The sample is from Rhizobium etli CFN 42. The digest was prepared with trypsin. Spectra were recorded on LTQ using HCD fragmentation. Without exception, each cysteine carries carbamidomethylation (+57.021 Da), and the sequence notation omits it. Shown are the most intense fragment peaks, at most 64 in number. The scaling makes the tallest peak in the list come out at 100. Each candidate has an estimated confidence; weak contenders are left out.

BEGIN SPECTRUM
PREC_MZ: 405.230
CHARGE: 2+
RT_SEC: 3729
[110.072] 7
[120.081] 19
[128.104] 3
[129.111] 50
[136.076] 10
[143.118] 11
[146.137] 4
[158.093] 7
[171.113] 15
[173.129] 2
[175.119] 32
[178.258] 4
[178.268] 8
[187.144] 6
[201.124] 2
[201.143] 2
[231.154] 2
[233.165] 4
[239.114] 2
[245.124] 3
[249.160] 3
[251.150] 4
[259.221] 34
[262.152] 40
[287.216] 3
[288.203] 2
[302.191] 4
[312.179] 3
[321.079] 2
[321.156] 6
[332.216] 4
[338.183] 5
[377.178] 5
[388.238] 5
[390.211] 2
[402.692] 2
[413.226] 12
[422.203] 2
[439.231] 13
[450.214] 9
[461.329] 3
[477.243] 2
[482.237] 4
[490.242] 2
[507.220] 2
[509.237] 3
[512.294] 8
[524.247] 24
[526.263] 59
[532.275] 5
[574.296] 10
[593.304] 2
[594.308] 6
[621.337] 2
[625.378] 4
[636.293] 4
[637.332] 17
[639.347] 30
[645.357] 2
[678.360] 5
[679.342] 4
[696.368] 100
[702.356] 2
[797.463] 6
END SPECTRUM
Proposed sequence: LGLSTYR
Confidence: very strong
Mods: none
Monoisotopic mass: 808.4443 Da
Share of listed intensity explained: 47%
Bond coverage: 6 of 6
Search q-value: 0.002
From protein: 3-deoxy-D-manno-octulosonic acid transferase (kdtA, Q2KBY1)
Species: Rhizobium etli
Peaks accounted for: 696.368 y6, 526.263 y4, 175.119 y1, 639.347 y5, 171.113 b2, 439.231 y3, 143.118 a2, 136.076 imm(Y), 158.093 y1-17, 321.156 y2-17, 338.183 y2, 678.360 y6-18, 679.342 y6-17, 509.237 y4-17, 201.124 int LS, 422.203 y3-17, 173.129 int LS-28, 621.337 y5-18